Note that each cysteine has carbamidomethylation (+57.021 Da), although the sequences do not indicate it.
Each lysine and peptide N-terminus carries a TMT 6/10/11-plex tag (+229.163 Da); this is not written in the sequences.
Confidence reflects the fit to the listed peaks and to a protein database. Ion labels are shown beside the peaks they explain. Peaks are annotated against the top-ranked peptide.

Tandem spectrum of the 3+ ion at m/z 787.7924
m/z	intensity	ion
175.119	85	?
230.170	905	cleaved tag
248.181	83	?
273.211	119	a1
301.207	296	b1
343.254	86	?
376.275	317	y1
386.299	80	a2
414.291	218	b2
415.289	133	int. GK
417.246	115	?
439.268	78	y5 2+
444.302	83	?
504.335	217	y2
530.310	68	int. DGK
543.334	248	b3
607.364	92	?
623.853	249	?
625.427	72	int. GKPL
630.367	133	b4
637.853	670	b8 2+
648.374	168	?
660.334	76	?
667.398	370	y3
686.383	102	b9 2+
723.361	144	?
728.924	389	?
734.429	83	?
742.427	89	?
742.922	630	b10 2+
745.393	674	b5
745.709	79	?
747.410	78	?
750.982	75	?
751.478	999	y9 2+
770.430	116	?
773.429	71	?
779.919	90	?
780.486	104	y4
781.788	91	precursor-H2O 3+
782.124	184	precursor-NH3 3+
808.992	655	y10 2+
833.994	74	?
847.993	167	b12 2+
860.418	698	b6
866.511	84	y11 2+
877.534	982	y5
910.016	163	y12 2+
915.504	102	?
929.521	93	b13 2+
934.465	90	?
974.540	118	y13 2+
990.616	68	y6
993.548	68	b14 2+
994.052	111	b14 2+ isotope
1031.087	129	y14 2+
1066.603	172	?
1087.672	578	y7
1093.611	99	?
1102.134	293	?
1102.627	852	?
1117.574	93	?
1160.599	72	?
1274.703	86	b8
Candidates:
* AIESN(deam)DGKPLPLYQK [0.99]
PTMs: deamidation on N5
Molecular formula: C99[13C]12H180N21[15N]3O31
Precursor mass error: -0.3 ppm
Bond coverage: 13 of 14

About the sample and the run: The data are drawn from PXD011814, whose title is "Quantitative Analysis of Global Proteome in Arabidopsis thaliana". The biological source of the sample is Arabidopsis thaliana. The peptides come from proteins digested with trypsin. Fragmentation: HCD; instrument: Q Exactive.